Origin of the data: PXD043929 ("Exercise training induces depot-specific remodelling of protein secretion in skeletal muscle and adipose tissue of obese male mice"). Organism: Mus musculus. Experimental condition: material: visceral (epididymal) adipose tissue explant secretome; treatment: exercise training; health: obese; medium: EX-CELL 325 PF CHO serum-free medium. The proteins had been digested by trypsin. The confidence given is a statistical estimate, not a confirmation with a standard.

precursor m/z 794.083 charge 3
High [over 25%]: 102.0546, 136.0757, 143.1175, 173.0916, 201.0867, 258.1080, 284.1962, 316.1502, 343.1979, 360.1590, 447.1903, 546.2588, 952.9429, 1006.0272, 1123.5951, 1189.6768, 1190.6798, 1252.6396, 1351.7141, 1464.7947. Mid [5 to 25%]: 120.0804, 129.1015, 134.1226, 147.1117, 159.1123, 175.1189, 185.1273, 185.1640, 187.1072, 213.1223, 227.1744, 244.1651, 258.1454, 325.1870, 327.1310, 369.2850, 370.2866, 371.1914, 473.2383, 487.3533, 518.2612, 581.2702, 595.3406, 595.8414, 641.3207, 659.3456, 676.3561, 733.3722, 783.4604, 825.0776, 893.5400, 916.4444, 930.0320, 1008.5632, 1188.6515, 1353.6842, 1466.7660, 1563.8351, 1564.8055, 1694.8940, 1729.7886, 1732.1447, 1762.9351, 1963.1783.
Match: AEGISVEMVIVEDDSAFTVLKK 0.99
Mods: none
Formula: C105H174N24O36S
Backbone bonds with an ion: 13 of 21
Protein: Triokinase/FMN cyclase (Tkfc, Q8VC30)
Species: Mus musculus
Measured neutral mass: 2379.227 Da
Peak assignments:
258.1080	b3
173.0916	a2
201.0867	b2
1464.7947	y13
1252.6396	y11
1351.7141	y12
343.1979	a4
447.1903	int SVEM
1123.5951	y10
360.1590	int VEM
316.1502	int SVE
102.0546	imm E
1563.8351	y14
120.0804	imm F
147.1117	y1
916.4444	b9
187.1072	int SV
258.1454	int GIS
371.1914	b4
676.3561	y12^2
1008.5632	y9
1694.8940	y15
893.5400	y8
487.3533	y4
473.2383	int EMVI
159.1123	int SV-28
129.1015	y1-18